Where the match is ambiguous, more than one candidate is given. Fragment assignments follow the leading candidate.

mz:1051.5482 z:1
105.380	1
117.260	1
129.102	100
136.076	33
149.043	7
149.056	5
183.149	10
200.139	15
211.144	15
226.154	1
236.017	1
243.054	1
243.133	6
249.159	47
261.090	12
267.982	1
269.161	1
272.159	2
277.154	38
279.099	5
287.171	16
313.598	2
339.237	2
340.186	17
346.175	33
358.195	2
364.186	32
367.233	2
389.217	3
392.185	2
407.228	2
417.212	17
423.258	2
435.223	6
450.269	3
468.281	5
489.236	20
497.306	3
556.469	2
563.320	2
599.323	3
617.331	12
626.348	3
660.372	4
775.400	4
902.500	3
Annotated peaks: 136.076 -> imm Y, 183.149 -> int PL-CO, 200.139 -> int AK, 211.144 -> int PL, 226.154 -> int KP, 243.133 -> int LE, 249.159 -> a2, 261.090 -> y2-H2O, 269.161 -> int SAK-H2O, 272.159 -> int ISA, 277.154 -> b2, 279.099 -> y2, 287.171 -> int SAK, 339.237 -> int KPL, 340.186 -> int PLE, 364.186 -> b3, 392.185 -> y3, 407.228 -> a4, 417.212 -> b4-H2O, 435.223 -> b4, 468.281 -> int KPLE, 489.236 -> y4, 563.320 -> b5, 599.323 -> y5-H2O, 617.331 -> y5, 660.372 -> b6, 775.400 -> y7, 902.500 -> b8
Peptide call: YISAKPLEM (high, 99%)
Modified residues: none; Molecular formula: C48H78N10O14S; Theoretical neutral mass: 1050.5420 Da; Mass error: -1.0 ppm; Explained intensity: 66%; Cleavages seen: 7 of 8; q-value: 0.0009; From protein: StAR-related lipid transfer protein 7, mitochondrial (STARD7, Q9NQZ5); Position in protein: 335-343

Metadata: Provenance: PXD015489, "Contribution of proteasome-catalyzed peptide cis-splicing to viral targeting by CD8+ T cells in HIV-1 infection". The origin of the sample is Homo sapiens. Cells lysed, HLA-I complexes immunoprecipitated with W6/32, peptides acid-eluted, RP-HPLC fractionated (odd/even pools without beta2-microglobulin), label-free LC-MS/MS on Orbitrap Fusion Lumos with de novo sequencing. Sample details: strain: CD4.221 HLA-C*03:03 transfectant; material: B cell line cells; treatment: HIV-1 NL4-3 infection; extract: HLA class I-bound peptides (W6/32 immunoprecipitation). Which protease was used? None; the peptides were measured undigested. The spectra were recorded on Orbitrap Fusion Lumos.